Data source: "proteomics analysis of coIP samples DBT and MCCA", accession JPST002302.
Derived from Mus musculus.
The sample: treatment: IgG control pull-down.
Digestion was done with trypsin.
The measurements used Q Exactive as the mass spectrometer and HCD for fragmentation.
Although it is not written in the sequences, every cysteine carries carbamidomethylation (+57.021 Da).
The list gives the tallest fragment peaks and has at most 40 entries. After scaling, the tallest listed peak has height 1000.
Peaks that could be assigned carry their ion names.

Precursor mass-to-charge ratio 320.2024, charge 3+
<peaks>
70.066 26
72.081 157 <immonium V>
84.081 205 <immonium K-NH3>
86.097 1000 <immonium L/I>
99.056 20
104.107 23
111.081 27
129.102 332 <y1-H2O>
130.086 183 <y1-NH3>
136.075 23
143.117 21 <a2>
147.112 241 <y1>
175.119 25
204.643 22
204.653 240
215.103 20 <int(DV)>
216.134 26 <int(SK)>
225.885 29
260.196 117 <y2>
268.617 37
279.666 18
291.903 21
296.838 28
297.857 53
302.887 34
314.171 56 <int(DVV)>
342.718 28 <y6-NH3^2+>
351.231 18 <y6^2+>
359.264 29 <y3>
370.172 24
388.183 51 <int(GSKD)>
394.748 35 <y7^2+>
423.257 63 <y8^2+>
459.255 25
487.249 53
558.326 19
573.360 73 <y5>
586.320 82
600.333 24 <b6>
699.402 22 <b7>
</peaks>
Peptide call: LGSKDVVIK
Est. probability: 0.99
Modifications: none
Explained intensity: 76%
Backbone bonds with an ion: 7 of 8
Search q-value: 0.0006
Protein match: Succinate--CoA ligase [ADP-forming] subunit beta, mitochondrial (Sucla2, Q9Z2I9)
Position in protein: 90-98